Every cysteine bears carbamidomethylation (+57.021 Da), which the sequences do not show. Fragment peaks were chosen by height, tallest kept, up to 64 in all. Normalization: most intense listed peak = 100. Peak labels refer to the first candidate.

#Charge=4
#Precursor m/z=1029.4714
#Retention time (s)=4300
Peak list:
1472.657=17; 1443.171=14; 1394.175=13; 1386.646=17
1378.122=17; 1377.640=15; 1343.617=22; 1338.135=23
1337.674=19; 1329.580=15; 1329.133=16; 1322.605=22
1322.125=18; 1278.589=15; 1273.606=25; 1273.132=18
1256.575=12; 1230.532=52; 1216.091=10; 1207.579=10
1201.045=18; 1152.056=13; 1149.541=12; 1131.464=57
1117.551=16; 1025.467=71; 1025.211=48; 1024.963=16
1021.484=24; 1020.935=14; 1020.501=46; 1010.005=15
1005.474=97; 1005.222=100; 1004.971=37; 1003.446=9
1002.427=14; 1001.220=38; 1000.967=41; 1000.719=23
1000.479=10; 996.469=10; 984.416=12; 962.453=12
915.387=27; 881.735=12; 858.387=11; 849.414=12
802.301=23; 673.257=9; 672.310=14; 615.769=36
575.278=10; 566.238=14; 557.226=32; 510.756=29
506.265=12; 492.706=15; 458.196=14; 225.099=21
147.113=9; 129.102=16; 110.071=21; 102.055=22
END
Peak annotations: y1+ at 147.113; y4+ at 506.265; y9+ at 1020.501; y9++ at 510.756; y10+ at 1149.541; y10++ at 575.278; y11+ at 1278.589; y18++ at 1010.005; y20++ at 1117.551; y21++ at 1201.045; y23+++ at 881.735; y25++ at 1443.171; y25+++ at 962.453; b2+ at 225.099; b6+ at 673.257; b7+ at 802.301; b8+ at 915.387; b8++ at 458.196; b9+ at 1002.427; b10+ at 1131.464; b10++ at 566.238; b11+ at 1230.532; b11++ at 615.769; b12+ at 1343.617; b12++ at 672.310; b13+ at 1472.657; y1-H2O+ at 129.102; y21-H3PO4++ at 1152.056; y22-H3PO4++ at 1216.091; y22-NH3++ at 1256.575; y25-H3PO4++ at 1394.175; b9-H2O+ at 984.416; b9-H2O++ at 492.706; b10-H2O++ at 557.226; p-H3PO4++++ at 1004.971; p-H2O++++ at 1024.963; p-NH3++++ at 1025.211; imm. E at 102.055; imm. H at 110.071; p-H3PO4++++ iso1 at 1005.222; p-H3PO4++++ iso2 at 1005.474; p-NH3++++ iso1 at 1025.467
Top candidate: HSGFEDELSEVLENQS[+79.9663]SQAELKEAVEEPSSKDVMEK
Conf.: 80%
Alternative assignments: HSGFEDELSEVLENQSS[+79.9663]QAELKEAVEEPSSKDVMEK - 15%
These differ only in where the modification sits.
From protein: Chromogranin-A (CHGA, P10645)
Protein's organism: Homo sapiens

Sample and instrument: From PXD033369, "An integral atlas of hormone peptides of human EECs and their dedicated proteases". The sample comes from Homo sapiens. Sample conditions: genotype: CPE knockout. Proteins were subjected to digestion with trypsin. Instrument for these spectra: Orbitrap Exploris 480.